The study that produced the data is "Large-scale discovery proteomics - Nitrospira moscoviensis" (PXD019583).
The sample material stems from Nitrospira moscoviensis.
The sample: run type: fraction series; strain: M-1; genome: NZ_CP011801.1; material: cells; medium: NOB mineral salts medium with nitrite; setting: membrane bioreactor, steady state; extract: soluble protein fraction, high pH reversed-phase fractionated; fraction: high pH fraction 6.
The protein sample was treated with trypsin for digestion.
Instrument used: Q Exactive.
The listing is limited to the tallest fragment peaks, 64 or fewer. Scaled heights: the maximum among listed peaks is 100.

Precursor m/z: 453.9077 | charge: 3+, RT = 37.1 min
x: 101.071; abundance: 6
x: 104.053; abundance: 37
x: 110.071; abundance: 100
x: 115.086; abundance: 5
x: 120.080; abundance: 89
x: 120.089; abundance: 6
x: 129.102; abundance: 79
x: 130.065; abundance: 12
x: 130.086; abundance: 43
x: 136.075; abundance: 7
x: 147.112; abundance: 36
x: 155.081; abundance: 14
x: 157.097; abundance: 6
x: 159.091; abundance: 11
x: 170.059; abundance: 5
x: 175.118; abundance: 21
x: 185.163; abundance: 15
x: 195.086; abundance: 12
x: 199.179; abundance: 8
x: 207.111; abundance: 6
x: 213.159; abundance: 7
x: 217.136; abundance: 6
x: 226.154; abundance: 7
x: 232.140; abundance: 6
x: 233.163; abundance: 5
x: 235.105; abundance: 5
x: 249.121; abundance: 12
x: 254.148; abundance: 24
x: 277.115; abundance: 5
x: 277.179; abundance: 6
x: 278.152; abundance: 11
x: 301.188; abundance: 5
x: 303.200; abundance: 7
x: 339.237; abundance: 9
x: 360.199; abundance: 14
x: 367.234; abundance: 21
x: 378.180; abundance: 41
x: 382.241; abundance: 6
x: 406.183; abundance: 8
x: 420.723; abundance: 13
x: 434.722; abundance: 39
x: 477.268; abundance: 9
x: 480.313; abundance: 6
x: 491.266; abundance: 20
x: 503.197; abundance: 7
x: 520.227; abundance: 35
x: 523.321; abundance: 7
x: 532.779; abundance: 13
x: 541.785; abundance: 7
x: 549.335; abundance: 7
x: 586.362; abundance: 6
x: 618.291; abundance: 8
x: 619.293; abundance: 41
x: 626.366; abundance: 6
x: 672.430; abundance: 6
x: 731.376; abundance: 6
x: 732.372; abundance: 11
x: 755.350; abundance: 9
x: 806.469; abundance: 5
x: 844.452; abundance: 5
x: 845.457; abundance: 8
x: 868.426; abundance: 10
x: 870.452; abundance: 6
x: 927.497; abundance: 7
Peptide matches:
1. HGAGRFEIITMK	99%
Formula: C60H98N18O16S | Precursor mass error: -8.5 ppm | Explained intensity: 54% | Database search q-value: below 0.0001 | Protein match: Acetylornithine aminotransferase (argD, A0A0K2G7C3) | Protein positions: 124-135 | Protein's organism: Nitrospira moscoviensis | Precursor neutral mass: 1358.701 Da | Residues whose order the peaks leave open: H1-G2, A3-E7
Peak labels: 147.11 -> y1, 278.15 -> y2, 195.09 -> b2, 755.35 -> b7, 378.18 -> b7^2, 434.72 -> b8^2, 491.27 -> b9^2, 541.79 -> b10^2, 129.10 -> y1-H2O, 130.09 -> y1-NH3, 532.78 -> b10-H2O^2, 249.12 -> internal FE-CO, 277.12 -> internal FE, 104.05 -> M immonium, 110.07 -> H immonium, 120.08 -> F immonium
Probably mixed in: MKPGVLIVNC[+57.0215]AR [z=3] - 175.12 -> y1, 406.18 -> y3, 520.23 -> y4, 619.29 -> y5, 626.37 -> b6, 845.46 -> y7